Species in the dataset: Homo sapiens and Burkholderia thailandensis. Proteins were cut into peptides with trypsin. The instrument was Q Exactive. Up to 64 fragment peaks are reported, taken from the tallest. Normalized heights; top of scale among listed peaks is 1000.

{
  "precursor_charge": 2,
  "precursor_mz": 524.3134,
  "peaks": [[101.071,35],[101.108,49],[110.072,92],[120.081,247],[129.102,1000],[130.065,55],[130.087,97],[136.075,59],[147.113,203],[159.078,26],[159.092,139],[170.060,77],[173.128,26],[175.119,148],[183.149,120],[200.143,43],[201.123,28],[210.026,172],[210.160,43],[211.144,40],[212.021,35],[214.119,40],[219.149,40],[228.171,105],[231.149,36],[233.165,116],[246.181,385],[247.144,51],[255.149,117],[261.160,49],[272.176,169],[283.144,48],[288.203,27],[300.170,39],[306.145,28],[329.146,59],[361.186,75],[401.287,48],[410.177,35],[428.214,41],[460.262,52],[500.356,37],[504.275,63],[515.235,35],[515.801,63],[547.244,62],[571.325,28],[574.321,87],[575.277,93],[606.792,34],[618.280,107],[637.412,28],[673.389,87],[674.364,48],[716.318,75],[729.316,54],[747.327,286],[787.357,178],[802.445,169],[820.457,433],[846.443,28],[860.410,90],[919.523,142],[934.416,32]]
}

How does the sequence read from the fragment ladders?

The precursor is at m/z 524.3134, its charge is 2+, and its neutral mass is 1046.612 Da.

y-ion ladder, read starting at the C-terminus, from H2O plus a proton (19.018):
y1 147.113: +128.095 = K
y2 246.181: +99.068 = V
y? 574.321: +328.140 = a gap, left open
y? 673.389: +99.068 = V
y? 820.457: +147.068 = F
y? 919.523: +99.066 = V
MH+ - last y ion: 128.10 = K

With a proton (1.007) as the starting point, the b ladder from the N-terminus reads:
b2 228.171: +227.164 = a gap (could be K + V, in either order)
b? 802.445: +574.274 = a gap, left open
The whole peptide (MH+ - H2O) lies 227.16 above the last b ion, matching a gap (could be K + V, in either order)

These steps get as far as KVFV{328.140}VK, leaving the gaps open.

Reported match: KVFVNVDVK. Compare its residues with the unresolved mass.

328.140 = NVD (calculated 328.138)
Whole peptide: calculated 1046.612 Da, measured 1046.612.

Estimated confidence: confident, 99%
Fragment assignments:
- 129.102: y1-H2O
- 820.457: y7
- 246.181: y2
- 120.081: imm(F)
- 147.113: y1
- 802.445: b7
- 919.523: y8
- 228.171: b2
- 130.087: y1-NH3
- 673.389: y6
- 574.321: y5
- 361.186: int. FVN
- 515.801: parent-NH3²⁺
- 329.146: int. NVD
- 460.262: y8²⁺
- 101.108: a1
- 210.160: b2-H2O
- 428.214: int. VNVD
- 211.144: b2-NH3
- 571.325: b5-NH3